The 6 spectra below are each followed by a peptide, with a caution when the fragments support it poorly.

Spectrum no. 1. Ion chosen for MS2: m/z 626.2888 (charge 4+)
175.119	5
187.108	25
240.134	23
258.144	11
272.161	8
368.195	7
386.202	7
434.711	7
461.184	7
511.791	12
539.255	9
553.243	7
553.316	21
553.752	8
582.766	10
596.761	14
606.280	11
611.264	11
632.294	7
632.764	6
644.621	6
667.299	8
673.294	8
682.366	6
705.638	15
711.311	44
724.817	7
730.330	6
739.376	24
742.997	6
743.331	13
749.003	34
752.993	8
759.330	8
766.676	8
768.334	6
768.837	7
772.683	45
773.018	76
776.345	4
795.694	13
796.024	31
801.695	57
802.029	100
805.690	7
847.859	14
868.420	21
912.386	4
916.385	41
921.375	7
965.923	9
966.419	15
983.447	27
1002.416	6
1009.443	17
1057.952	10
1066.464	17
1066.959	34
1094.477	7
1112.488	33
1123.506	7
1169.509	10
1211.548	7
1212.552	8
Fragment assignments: 187.108 (b2), 240.134 (b3-H2O), 258.144 (b3), 272.161 (int(SAL)), 386.202 (int(SALN)), 434.711 (y7^2+), 553.316 (y4), 606.280 (y10^2+), 611.264 (y14^3+), 673.294 (y16^3+), 711.311 (y17^3+), 739.376 (y6), 749.003 (y18^3+), 759.330 (y12-NH3^2+), 772.683 (y19^3+), 773.018 (y19^3+ iso1), 801.695 (y20^3+), 802.029 (y20^3+ iso1), 847.859 (y13^2+), 868.420 (y7), 916.385 (y14^2+), 965.923 (y15^2+), 966.419 (y8-NH3), 983.447 (y8), 1009.443 (y16^2+), 1057.952 (y17-NH3^2+), 1066.464 (y17^2+), 1066.959 (y17^2+ iso1), 1094.477 (y9-H2O), 1112.488 (y9), 1169.509 (b20-H2O^2+), 1211.548 (y10), 1212.552 (y10 iso1)
Possible identities: {"VSALNSVHC(cam)EH(cam)VEDEGESRYK": "weak, 50%", "VSALNSVHC(cam)E(cam)HVEDEGESRYK": "very weak, 25%"}
The site of the modification is ambiguous.
Precursor neutral mass: 2501.126 Da

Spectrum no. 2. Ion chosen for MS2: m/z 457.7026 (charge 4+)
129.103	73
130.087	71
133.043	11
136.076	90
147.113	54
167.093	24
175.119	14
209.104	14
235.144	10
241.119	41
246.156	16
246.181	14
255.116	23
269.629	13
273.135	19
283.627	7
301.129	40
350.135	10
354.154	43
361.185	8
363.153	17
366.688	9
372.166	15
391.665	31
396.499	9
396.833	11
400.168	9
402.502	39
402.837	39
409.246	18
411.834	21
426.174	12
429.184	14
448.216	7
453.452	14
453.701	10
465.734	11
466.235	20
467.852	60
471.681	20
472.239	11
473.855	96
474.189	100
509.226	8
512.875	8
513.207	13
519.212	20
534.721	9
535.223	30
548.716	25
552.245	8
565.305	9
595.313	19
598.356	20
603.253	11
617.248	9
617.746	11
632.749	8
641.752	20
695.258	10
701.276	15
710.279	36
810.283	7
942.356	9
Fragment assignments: 129.103 (y1-H2O), 130.087 (y1-NH3), 133.043 (imm. C(cam)), 136.076 (imm. Y), 147.113 (y1), 209.104 (int(AH)), 246.181 (y2), 255.116 (b4^2+), 273.135 (a2), 301.129 (b2), 350.135 (int(ADY)), 354.154 (b3-H2O), 366.688 (y6^2+), 372.166 (b3), 391.665 (b6^2+), 409.246 (y3), 411.834 (b10^3+), 471.681 (b7^2+), 473.855 (b12^3+), 474.189 (b12^3+ iso1), 509.226 (b4), 548.716 (b9^2+), 595.313 (y5), 617.248 (b10^2+), 617.746 (b10^2+ iso1), 701.276 (b12-H2O^2+), 710.279 (b12^2+), 942.356 (b7)
Possible identities: {"HYAHTD(cam)C(cam)PGHADYVK": "weak, 50%", "HYAH(cam)TDC(cam)PGHADYVK": "very weak, 15%"}
The site of the modification is ambiguous.
Precursor neutral mass: 1826.781 Da

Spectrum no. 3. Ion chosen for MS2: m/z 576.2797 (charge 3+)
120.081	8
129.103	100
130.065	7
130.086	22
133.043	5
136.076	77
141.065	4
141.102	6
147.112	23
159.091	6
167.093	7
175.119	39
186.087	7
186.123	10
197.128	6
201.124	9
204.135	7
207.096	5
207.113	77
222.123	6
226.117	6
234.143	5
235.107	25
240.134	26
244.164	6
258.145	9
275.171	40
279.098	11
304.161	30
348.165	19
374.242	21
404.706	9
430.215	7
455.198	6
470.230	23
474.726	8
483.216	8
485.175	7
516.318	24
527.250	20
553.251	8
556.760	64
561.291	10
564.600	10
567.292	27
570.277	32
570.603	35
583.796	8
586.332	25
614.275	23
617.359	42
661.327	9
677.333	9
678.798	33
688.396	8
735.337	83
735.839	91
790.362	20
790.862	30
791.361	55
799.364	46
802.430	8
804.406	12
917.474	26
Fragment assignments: 120.081 (b2-H2O^2+), 133.043 (imm. C(cam)), 136.076 (imm. Y), 175.119 (y1), 240.134 (b2-NH3), 304.161 (y2), 556.760 (y8^2+), 614.275 (y9^2+), 678.798 (y10^2+), 735.337 (y11^2+), 735.839 (y11^2+ iso1), 790.362 (y12-H2O^2+), 790.862 (y12-H2O^2+ iso1), 791.361 (y12-H2O^2+ iso2), 799.364 (y12^2+)
Possible identities: {"KQLEDLSYC(cam)REER at M+1": "very strong, 99%"}
Molecular formula: C71H116N22O26S; Calculated monoisotopic mass: 1724.8152 Da; Matched intensity: 43%; Precursor neutral mass: 1725.817 Da (M+1 peak); Order taken from the database: L6-E11

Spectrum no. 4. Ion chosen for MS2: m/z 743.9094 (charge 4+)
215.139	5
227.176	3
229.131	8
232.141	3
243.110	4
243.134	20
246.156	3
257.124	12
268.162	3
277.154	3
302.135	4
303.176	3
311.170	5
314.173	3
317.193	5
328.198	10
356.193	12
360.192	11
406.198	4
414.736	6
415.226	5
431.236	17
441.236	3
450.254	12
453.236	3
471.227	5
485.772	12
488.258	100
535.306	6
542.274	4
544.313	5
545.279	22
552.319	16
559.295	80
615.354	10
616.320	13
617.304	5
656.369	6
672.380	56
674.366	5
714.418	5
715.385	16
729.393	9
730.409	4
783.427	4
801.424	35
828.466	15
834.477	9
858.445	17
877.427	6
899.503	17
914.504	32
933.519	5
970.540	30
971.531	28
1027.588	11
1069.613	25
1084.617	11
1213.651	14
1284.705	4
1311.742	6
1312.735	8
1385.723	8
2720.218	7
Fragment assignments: 215.139 (int(LT)), 227.176 (int(IL)), 229.131 (y2-NH3), 243.110 (int(AGN)), 243.134 (int(LE)), 246.156 (y2), 257.124 (int(NAA)), 277.154 (int(YL)), 314.173 (int(ELA)), 317.193 (y3), 328.198 (a5), 356.193 (b5), 360.192 (int(PVY)), 406.198 (int(LEY)), 431.236 (y4), 471.227 (y5-NH3), 488.258 (y5), 542.274 (y6-NH3), 544.313 (int(PVYLA)), 552.319 (b7), 559.295 (y6), 615.354 (int(PVYLAA)), 672.380 (y7), 715.385 (b8), 801.424 (y8), 828.466 (b9), 899.503 (b10), 914.504 (y9), 970.540 (b11), 1027.588 (y10), 1069.613 (b12), 1213.651 (y11), 1284.705 (y12), 1311.742 (b14), 1312.735 (b14 iso1), 1385.723 (y13)
Possible identities: {"VGAGAPVYLAAVLEYLTAE(cam)ILELAGNAAR": "very weak, 35%", "VGAGAPVYLAAVLEYLTAEILE(cam)LAGNAAR": "very weak, 35%"}
The site of the modification is ambiguous.
Precursor neutral mass: 2971.608 Da

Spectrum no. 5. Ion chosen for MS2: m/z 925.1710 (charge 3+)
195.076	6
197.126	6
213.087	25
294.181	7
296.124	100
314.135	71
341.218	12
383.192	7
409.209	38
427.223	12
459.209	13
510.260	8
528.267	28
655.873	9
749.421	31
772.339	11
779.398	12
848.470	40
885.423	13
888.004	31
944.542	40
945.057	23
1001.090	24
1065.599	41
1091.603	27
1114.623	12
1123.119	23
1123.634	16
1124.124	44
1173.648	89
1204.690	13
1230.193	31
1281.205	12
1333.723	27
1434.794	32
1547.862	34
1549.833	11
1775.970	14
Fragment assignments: 195.076 (b2-H2O), 213.087 (b2), 296.124 (b3-H2O), 314.135 (b3), 341.218 (int(LLN)), 409.209 (b4-H2O), 427.223 (b4), 459.209 (int(LTDE)), 510.260 (b5-H2O), 528.267 (b5), 749.421 (y7), 772.339 (b7), 885.423 (b8), 888.004 (y16^2+), 944.542 (y17^2+), 1001.090 (y18^2+), 1065.599 (y19^2+), 1091.603 (y10), 1114.623 (y20-NH3^2+), 1123.119 (y20^2+), 1173.648 (y21^2+), 1204.690 (y11), 1230.193 (y22^2+), 1333.723 (y12), 1434.794 (y13), 1547.862 (y14)
Possible identities: {"DPTLTDELLNILTELTQLSKTTNAK at M+1": "very strong, 99%"}
Molecular formula: C120H206N30O44; Calculated monoisotopic mass: 2771.4804 Da; Matched intensity: 80%; Precursor neutral mass: 2772.491 Da (M+1 peak); Order taken from the database: D1-P2, N10-I11, T16-L18, S19-K25

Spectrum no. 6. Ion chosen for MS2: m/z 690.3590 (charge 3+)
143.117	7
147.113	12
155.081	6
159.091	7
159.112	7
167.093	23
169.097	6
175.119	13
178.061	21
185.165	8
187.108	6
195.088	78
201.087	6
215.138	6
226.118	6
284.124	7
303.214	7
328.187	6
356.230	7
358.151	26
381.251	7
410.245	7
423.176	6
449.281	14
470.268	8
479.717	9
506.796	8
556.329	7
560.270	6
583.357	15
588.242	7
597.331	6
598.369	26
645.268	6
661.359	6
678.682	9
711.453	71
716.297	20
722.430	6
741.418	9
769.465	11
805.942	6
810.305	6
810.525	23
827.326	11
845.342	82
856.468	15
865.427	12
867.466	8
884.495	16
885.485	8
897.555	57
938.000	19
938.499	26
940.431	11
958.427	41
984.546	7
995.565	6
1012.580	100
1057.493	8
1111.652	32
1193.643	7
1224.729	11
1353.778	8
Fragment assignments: 147.113 (y1), 159.112 (int(SV-CO)), 167.093 (a2), 169.097 (int(SV-H2O)), 187.108 (int(SV)), 195.088 (b2), 201.087 (int(AE)), 303.214 (y2), 328.187 (int(LVD)), 356.230 (y6^2+), 358.151 (b3), 423.176 (b8^2+), 449.281 (y8^2+), 479.717 (b9^2+), 506.796 (y9^2+), 556.329 (y10^2+), 588.242 (b5), 598.369 (y5), 645.268 (b6), 711.453 (y6), 716.297 (b7), 741.418 (y14^2+), 805.942 (y15^2+), 810.525 (y7), 827.326 (b8-H2O), 845.342 (b8), 856.468 (y16^2+), 897.555 (y8), 938.000 (y17^2+), 938.499 (y17^2+ iso1), 958.427 (b9), 995.565 (y9-NH3), 1012.580 (y9), 1057.493 (b10), 1111.652 (y10), 1224.729 (y11), 1353.778 (y12)
Possible identities: {"GHYTEGAELVDSVLD(-h2o)VVRK": "strong, 85%"}
Molecular formula: C91H145N25O30; Calculated monoisotopic mass: 2068.0589 Da; Precursor mass error: -1.8 ppm; Matched intensity: 77%; Precursor neutral mass: 2068.055 Da; Order taken from the database: G1-H2, D15-V17

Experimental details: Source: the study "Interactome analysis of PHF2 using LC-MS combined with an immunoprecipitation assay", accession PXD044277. Sample source (organism): Homo sapiens. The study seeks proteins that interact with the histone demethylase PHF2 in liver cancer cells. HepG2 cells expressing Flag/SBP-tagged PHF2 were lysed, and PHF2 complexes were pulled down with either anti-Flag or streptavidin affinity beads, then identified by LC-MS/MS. Sample conditions: strain: HepG2; material: cells; genotype: overexpression of Flag/SBP-tagged PHF2; extract: streptavidin affinity pull-down; treatment: bait: Flag/SBP-PHF2. Protease: trypsin. The fragmentation method was HCD, and the measurements were made on Q Exactive.